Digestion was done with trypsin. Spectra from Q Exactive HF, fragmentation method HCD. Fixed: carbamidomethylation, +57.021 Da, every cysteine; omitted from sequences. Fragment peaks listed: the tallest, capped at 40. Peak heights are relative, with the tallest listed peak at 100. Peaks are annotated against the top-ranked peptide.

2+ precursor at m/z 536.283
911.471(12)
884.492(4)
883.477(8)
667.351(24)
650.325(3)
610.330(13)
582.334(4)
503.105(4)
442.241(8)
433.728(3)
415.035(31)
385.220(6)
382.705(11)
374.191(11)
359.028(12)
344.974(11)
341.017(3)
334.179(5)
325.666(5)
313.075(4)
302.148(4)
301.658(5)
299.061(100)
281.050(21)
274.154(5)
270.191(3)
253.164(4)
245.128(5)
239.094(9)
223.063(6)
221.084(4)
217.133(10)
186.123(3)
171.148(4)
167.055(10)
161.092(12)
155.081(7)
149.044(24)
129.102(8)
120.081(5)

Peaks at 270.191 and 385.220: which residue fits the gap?
The gap is 115.029, which matches aspartate (D), residue mass 115.027.

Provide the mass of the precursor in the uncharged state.
The m/z less the proton mass (1.00728), all multiplied by 2, is 1070.551 Da.

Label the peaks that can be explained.
161.092 is y(2) +AA, 270.191 is b(2) +IR, 385.220 is b(3) +D, 610.330 is b(5) +PQ, 667.351 is b(6) +G, 334.179 is b(6) 2+, 382.705 is b(7) 2+ +P, 911.471 is b(8) +F, 253.164 is b(2)-NH3, 650.325 is b(6)-NH3, 325.666 is b(6)-NH3 2+, 374.191 is b(7)-NH3 2+, 582.334 is a(5), 883.477 is a(8), 302.148 is GPF internal, 120.081 is immonium F

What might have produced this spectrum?
1. IRDPQGPFAA | 0.99

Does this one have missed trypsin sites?
1 skipped, after R2.

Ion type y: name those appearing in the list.
y2.

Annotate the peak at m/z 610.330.
At m/z 610.330 the ion is b(5), which denotes the first 5 residues (IRDPQ), charge 1+.

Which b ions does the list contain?
b2, b3, b5, b6, b7 and b8.